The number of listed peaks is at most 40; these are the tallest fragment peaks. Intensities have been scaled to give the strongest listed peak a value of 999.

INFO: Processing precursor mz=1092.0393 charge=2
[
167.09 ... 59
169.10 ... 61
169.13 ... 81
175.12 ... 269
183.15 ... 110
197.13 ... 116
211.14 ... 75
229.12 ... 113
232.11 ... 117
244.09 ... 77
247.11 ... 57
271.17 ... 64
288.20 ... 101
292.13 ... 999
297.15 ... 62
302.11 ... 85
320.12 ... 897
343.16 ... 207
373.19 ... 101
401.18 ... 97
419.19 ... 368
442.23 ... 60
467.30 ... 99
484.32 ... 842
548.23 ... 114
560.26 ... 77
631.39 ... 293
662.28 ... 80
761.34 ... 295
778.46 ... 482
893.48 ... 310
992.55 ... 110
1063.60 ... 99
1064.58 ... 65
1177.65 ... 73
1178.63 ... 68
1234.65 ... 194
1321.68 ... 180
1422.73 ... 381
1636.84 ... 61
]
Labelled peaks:
internal PV-CO	169.13
y1	175.12
internal PV	197.13
internal VE	229.12
internal EN	244.09
y2-NH3	271.17
y2	288.20
a2	292.13
b2-H2O	302.11
b2	320.12
internal VEN	343.16
b3-H2O	401.18
b3	419.19
internal VENV	442.23
y4-NH3	467.30
y4	484.32
b4	548.23
y5	631.39
b5	662.28
b6	761.34
y6	778.46
y7	893.48
y8	992.55
y9	1063.60
y11	1234.65
y12	1321.68
y13	1422.73
Assignment: [Carbamidomethyl]-DFVENVTSGNAVDFFPVLR
P(correct): 70%
Runners-up: another sequence or form, probability 30%
Neutral mass: 2182.064 Da

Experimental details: Experimental condition: genotype: wild type. The peptides result from digestion with trypsin. Note that fragmentation was by HCD.